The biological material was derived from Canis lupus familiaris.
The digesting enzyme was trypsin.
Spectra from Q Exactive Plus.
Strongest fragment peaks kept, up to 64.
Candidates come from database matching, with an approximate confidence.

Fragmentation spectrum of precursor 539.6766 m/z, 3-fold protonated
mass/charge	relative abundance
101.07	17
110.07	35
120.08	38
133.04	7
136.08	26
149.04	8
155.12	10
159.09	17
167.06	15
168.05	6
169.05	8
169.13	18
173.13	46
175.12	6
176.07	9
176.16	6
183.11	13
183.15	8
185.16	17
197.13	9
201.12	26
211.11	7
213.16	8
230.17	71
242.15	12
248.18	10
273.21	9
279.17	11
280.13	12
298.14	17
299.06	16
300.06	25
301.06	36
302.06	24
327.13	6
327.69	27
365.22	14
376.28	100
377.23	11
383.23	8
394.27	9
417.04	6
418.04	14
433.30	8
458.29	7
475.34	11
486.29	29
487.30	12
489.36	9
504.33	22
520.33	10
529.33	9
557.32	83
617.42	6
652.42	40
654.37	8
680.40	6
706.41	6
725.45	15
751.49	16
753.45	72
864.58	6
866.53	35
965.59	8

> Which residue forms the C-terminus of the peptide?
K (lysine).

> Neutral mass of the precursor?
1616.008 Da; that is (m/z − 1.00728) times 3.

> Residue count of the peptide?
Residue count: 11.

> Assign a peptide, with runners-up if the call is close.
[+229.1629]-AGQAPVLVIYK[+229.1629], probability 0.98

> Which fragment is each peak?
376.28 [y1+]; 652.42 [y3+]; 751.49 [y4+]; 864.58 [y5+]; 486.29 [b3+]; 557.32 [b4+]; 654.37 [b5+]; 753.45 [b6+]; 866.53 [b7+]; 965.59 [b8+]; 273.21 [a1+]; 458.29 [a3+]; 529.33 [a4+]; 725.45 [a6+]; 101.07 [immonium Q]; 136.08 [immonium Y]; 230.17 [whole tag]

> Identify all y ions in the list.
y1, y3, y4 and y5.

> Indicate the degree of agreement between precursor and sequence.
Error +0.8 ppm vs. calculated m/z 539.6762.